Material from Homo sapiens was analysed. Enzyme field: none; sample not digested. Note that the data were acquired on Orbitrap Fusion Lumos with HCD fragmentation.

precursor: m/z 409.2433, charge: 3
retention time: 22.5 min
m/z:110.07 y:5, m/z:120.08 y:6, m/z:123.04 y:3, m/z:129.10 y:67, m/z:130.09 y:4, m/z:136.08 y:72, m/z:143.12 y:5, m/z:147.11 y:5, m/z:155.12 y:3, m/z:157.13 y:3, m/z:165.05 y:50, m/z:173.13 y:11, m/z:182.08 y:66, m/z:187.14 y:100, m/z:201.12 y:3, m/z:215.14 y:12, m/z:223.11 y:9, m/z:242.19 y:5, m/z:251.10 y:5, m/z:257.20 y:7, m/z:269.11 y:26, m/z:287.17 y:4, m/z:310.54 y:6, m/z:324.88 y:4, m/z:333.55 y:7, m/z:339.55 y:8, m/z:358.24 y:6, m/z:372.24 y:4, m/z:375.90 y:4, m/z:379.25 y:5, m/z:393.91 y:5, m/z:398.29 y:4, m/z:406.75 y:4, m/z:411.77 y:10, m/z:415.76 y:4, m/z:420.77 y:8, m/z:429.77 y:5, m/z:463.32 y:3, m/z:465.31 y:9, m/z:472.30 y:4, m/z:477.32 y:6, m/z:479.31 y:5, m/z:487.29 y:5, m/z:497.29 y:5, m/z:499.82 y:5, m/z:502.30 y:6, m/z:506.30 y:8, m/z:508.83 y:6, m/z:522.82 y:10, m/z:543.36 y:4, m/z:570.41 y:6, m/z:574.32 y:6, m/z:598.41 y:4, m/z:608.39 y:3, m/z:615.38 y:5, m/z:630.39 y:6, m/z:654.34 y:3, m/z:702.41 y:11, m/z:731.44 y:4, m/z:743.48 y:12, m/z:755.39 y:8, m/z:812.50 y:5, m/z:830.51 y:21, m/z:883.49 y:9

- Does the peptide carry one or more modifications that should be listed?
  No, nothing to report.

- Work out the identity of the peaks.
  182.08 is y1 +Y, 269.11 is y2 +S, 654.34 is y6, 755.39 is y7 +T, 883.49 is y8 +K, 506.30 is y9++ +K, 215.14 is b2 +TL, 379.25 is b7++, 429.77 is b8++ +T, 479.31 is b9++ +V, 522.82 is b10++ +S, 251.10 is y2-H2O, 497.29 is y9-H2O++, 187.14 is a2, 173.13 is int. TV-CO, 201.12 is int. TV, 242.19 is int. LK, 257.20 is int. KK, 287.17 is int. KTG, 358.24 is int. KKT, 136.08 is Y immonium

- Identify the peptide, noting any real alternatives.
  TLKKTGKTVSY
Assignment confidence: 99%

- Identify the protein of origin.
  Copper transport protein ATOX1 (ATOX1, O00244), residues 54 to 64.